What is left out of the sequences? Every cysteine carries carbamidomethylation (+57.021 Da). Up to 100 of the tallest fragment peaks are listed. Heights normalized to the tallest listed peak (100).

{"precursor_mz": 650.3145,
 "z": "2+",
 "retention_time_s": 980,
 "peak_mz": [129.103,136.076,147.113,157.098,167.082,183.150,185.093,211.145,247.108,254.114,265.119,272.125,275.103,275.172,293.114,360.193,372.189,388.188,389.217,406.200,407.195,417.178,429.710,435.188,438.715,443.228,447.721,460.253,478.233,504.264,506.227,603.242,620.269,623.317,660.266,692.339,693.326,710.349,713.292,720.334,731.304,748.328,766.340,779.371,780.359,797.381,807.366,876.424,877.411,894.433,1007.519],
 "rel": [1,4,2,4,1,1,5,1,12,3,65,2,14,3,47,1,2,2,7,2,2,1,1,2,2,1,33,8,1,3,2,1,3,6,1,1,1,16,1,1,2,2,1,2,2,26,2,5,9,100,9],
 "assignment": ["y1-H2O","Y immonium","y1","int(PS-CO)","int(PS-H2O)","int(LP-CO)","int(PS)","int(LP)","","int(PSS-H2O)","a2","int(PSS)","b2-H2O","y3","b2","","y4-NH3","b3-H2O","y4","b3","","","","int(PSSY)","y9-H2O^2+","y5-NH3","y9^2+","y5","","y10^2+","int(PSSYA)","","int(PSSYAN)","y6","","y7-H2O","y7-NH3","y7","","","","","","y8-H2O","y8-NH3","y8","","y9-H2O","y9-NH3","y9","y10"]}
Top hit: EYLPSSYANGAK
Estimated probability: 0.99
PTMs: none; Formula: C58H86N14O20; Mass error: +0.1 ppm; Backbone bonds with an ion: 9 of 11; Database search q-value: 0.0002; Protein: Aldehyde-alcohol dehydrogenase (VC_2033, Q9KQG5); Protein positions: 683-694; Protein's organism: Vibrio cholerae; Neutral mass: 1298.614 Da

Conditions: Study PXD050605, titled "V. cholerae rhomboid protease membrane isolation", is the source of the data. The biological source of the sample is Vibrio cholerae O1 biovar El Tor str. N16961. Experimental condition: strain: N16961; material: membrane fraction; fraction: gel band 10. Digestion of the proteins employed trypsin. Note that the instrument was Orbitrap Fusion Lumos.